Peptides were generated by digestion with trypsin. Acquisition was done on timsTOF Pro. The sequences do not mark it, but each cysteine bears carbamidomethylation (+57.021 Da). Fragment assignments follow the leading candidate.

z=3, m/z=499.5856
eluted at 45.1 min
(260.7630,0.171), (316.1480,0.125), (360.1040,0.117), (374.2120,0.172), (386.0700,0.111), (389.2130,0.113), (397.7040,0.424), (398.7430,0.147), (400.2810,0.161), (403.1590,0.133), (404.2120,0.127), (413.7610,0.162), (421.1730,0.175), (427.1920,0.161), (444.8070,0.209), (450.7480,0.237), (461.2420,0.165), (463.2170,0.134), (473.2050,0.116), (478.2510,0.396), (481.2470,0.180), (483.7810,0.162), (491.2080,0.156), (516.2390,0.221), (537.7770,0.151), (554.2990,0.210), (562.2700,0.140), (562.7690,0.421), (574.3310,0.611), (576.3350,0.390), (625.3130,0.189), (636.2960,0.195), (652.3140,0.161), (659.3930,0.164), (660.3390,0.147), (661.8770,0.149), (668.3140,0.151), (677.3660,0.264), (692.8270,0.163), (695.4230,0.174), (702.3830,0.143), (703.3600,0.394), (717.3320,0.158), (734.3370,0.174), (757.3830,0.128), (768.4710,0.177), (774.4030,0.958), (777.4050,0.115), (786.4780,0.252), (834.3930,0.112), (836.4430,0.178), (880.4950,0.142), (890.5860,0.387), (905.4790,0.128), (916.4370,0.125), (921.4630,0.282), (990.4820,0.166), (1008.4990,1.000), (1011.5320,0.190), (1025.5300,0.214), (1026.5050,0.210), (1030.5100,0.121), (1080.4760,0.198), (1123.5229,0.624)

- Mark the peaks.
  {"internal-LDS": 316.1480, "b3": 374.2120, "y3": 389.2130, "y8^2": 461.2420, "internal-LDSF": 463.2170, "precursor-64^3": 478.2510, "y10^2": 562.2700, "y5": 574.3310, "y6": 703.3600, "y7-17": 757.3830, "y7": 774.4030, "b9-64": 916.4370, "y8": 921.4630, "y9-18": 990.4820, "y9": 1008.4990, "y10": 1123.5229}

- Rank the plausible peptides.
    LM(ox)LDSFAEGKVDR: very strong

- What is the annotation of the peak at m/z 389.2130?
  m/z 389.2130, ion y3, the last 3 residues (VDR), charge 1+.